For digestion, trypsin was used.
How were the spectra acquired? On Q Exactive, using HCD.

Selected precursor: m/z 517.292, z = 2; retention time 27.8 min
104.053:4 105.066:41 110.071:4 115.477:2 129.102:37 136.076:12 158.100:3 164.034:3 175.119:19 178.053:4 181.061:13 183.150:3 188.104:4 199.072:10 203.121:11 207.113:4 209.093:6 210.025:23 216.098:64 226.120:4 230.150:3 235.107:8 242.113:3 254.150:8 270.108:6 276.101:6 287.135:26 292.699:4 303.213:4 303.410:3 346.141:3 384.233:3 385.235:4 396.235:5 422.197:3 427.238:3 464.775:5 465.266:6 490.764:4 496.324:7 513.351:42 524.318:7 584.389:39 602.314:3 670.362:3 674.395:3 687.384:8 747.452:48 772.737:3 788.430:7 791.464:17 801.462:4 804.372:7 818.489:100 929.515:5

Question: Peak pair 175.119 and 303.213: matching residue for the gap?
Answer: The residue mass of lysine (K) is 128.095, which matches the gap of 128.094.

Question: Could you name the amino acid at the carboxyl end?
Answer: R (arginine).

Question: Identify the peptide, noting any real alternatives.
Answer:
* SQAYAPLKR	0.99

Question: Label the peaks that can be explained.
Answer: 136.076: immonium Y | 175.119: y1 | 188.104: a2 | 199.072: b2-NH3 | 207.113: int(AY-CO) | 216.098: b2 | 235.107: int(AY) | 270.108: b3-NH3 | 287.135: b3 | 292.699: y5++ | 303.213: y2 | 465.266: y8-NH3++ | 496.324: y4-NH3 | 513.351: y4 | 584.389: y5 | 747.452: y6 | 801.462: y7-NH3 | 818.489: y7 | 929.515: y8-NH3